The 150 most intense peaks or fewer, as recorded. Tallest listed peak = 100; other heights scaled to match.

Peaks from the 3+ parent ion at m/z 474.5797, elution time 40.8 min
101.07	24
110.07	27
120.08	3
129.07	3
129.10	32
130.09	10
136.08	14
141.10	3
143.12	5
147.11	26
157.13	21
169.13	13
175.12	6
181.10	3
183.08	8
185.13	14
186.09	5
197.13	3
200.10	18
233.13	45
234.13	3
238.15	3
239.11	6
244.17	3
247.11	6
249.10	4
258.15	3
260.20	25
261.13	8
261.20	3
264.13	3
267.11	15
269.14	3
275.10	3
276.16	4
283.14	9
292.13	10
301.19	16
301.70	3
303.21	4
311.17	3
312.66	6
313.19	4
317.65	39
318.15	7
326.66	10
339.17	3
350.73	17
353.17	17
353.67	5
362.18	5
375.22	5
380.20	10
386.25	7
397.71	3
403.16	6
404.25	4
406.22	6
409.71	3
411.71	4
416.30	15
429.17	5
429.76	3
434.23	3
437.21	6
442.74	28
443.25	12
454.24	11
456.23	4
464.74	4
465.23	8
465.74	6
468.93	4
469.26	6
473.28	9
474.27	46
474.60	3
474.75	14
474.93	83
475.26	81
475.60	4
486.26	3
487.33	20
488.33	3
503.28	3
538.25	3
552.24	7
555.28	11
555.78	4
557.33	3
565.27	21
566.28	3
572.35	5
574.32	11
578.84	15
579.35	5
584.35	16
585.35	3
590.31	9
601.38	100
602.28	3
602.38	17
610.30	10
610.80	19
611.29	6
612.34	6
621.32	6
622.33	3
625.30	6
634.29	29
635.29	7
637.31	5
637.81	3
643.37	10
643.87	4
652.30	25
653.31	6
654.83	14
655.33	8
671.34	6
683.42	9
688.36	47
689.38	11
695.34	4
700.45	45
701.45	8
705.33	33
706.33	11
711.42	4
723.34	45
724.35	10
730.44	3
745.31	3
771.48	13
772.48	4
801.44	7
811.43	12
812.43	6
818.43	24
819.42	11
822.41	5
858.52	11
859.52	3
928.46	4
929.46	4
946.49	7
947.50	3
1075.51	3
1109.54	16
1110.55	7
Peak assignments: 147.11 y1 +K, 276.16 y2 +E, 404.25 y3 +K, 238.15 y4++ +A, 590.31 y5 +D, 705.33 y6 +D, 353.17 y6++, 818.43 y7 +L, 409.71 y7++, 946.49 y8 +Q, 1109.54 y9 +Y, 555.28 y9++, 654.83 y11++ +AQ, 185.13 b2 +IA, 313.19 b3 +Q, 129.10 y1-H2O, 130.09 y1-NH3, 258.15 y2-H2O, 386.25 y3-H2O, 928.46 y8-H2O, 929.46 y8-NH3, 464.74 y8-H2O++, 465.23 y8-NH3++, 610.30 y10-H2O++, 610.80 y10-NH3++, 565.27 b10-NH3++, 157.13 a2, 101.07 Imm-Q, 136.08 Imm-Y, 353.67 y6++ isotope, 555.78 y9++ isotope, 611.29 y10-NH3++ isotope, 655.33 y11++ isotope, 706.33 y6 isotope, 947.50 y8 isotope, 1110.55 y9 isotope
Assignment: IAQYQLDDAKEK
Match probability: 0.99
Elemental formula: C62H100N16O22; Precursor error: -1.8 ppm; Intensity explained: 24%; Observed mass: 1420.717 Da; Order not fixed by the main ion series: none
Likely interfering peptide: HEIGQSAVNALRK [z=3] - 267.11 b2, 303.21 y2, 380.20 b3, 416.30 y3, 437.21 b4, 487.33 y4, 601.38 y5, 652.30 b6, 700.45 y6, 723.34 b7, 771.48 y7, 822.41 b8

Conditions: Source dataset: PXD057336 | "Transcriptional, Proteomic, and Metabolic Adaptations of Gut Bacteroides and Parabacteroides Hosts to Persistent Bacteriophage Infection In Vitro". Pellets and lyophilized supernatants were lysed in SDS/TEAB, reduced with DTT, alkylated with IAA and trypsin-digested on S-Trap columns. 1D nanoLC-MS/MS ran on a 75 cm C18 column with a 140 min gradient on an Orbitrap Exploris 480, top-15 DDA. The protein sample was treated with trypsin for digestion. Which instrument and fragmentation? Orbitrap Exploris 480 and HCD.